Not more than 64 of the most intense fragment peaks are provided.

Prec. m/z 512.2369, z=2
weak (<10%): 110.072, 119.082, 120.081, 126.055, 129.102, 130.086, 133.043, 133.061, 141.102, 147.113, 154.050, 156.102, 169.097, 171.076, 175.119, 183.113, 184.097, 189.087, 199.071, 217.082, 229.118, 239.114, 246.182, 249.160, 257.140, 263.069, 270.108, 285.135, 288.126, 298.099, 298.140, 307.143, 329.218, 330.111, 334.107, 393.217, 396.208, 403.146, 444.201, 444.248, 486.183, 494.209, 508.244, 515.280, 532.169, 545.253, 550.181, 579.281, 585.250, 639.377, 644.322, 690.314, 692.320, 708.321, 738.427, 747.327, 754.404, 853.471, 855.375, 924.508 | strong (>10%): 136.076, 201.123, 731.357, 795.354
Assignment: DISEADM[+15.9949]VK
Assignment confidence: near certain
Chemical formula: C41H70N10O18S | Calculated monoisotopic mass: 1022.4590 Da | Intensity explained: 61% | Bond coverage: 7 of 8 | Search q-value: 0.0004 | Order taken from the database: D1-I2
Explained peaks: y1-H2O = 129.102 | y1-NH3 = 130.086 | y1 = 147.113 | internal SE-CO = 189.087 | internal SE-H2O = 199.071 | a2 = 201.123 | internal SE = 217.082 | b2 = 229.118 | y2 = 246.182 | internal DM[+15.9949] = 263.069 | b3-H2O = 298.140 | y3-CH4SO = 329.218 | internal ADM[+15.9949] = 334.107 | y3 = 393.217 | internal SEAD = 403.146 | y4-CH4SO = 444.248 | y4 = 508.244 | y5-CH4SO = 515.280 | y5 = 579.281 | y6-CH4SO = 644.322 | y6-H2O = 690.314 | y6 = 708.321 | y7-CH4SO = 731.357 | y7 = 795.354

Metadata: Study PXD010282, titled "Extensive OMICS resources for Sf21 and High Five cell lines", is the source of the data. Organisms in this study: Spodoptera frugiperda and Trichoplusia ni. Sample conditions: strain: Sf21; material: cells; extract: tryptic peptides, high pH reversed-phase prefractionated; method: MaxQuant Andromeda peak list, HCD FTMS. Enzyme: trypsin. The software merged each recognised isotope cluster into one peak at charge 1.